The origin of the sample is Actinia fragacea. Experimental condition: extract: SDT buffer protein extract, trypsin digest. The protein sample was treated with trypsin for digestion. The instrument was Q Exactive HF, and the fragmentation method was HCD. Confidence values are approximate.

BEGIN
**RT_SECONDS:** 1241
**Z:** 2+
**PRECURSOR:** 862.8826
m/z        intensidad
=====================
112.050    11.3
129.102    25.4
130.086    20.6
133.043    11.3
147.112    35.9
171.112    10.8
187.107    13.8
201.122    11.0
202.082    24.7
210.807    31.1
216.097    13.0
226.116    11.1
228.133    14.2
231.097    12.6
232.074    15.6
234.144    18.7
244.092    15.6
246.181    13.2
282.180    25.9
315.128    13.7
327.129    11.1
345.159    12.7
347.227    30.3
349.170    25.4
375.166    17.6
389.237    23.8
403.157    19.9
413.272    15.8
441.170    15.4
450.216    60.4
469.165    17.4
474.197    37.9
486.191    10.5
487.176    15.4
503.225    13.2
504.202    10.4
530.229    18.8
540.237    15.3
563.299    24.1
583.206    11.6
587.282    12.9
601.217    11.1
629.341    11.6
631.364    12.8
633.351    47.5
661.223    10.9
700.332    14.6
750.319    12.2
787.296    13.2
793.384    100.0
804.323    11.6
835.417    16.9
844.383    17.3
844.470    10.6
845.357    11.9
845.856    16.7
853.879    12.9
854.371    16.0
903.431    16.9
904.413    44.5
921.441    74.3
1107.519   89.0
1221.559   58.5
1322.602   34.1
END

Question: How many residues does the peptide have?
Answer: The peptide is 16 residues long.

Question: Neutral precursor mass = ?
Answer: The calculation (m/z − 1.00728) × 2 returns 1723.751 Da.

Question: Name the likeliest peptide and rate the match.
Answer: SGGSNTNWQC[+57.0215]GTQTVK
Probability: 99%
Alternatives: -

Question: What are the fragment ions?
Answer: 129.10 y1-18; 130.09 y1-17; 133.04 imm(C(cam)); 147.11 y1; 201.12 internal TV; 202.08 b3; 216.10 internal NT; 246.18 y2; 347.23 y3; 403.16 b5; 486.19 b6-18; 487.18 b6-17; 504.20 b6; 601.22 b7-17; 633.35 y6; 787.30 b8-17; 793.38 y7; 804.32 b8; 853.88 prec-18(2+); 854.37 prec-17(2+); 903.43 y8-18; 904.41 y8-17; 921.44 y8; 1107.52 y9; 1221.56 y10; 1322.60 y11

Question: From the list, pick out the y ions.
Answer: y1, y2, y3, y6, y7, y8, y9, y10 and y11.

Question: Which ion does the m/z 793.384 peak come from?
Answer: At m/z 793.384: y7, corresponding to the last 7 residues (CGTQTVK), charge 1+.